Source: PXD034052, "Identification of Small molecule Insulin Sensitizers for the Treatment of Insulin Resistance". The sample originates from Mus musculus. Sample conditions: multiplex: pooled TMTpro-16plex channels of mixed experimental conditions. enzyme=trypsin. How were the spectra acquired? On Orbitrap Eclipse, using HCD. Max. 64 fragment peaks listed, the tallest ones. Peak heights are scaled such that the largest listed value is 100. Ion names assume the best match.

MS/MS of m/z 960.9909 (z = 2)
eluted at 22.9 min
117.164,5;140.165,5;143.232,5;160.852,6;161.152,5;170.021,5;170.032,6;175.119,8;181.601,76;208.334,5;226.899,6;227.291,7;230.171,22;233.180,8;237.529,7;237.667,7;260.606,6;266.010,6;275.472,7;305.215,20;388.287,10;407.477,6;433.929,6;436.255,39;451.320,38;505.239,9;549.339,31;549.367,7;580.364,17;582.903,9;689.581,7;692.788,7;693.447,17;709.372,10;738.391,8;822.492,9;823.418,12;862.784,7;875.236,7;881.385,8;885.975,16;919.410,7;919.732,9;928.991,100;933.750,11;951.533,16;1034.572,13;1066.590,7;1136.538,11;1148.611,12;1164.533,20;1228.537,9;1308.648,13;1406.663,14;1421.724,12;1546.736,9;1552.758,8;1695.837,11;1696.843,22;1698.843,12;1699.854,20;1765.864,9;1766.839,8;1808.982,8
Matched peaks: 451.32 is y1, 580.36 is y2, 693.45 is y3, 822.49 is y4, 951.53 is y5, 436.26 is b1, 549.34 is b2, 709.37 is b3, 823.42 is b4, 1228.54 is b7, 1034.57 is y6-64, 1148.61 is y7-64, 1308.65 is y8-64, 1421.72 is y9-64, 1164.53 is b7-64, 1406.66 is b9-64, 928.99 is precursor-64(2+), 305.22 is whole tag
Peptide call: (tmtpro)-MIC(cam)NM(ox)EELEK(tmtpro)
Probability correct: 99%
Lower-ranked matches: -
Modified residues: a TMTpro tag on the N-terminus, carbamidomethylation on C3, oxidation on M5 and a TMTpro tag on K10 | Calculated mass: 1919.9652 Da | Precursor error: +1.1 ppm | Share of listed intensity explained: 47% | Cleavages seen: 9 of 9 | Organism: Mus musculus | Order not fixed by the main ion series: none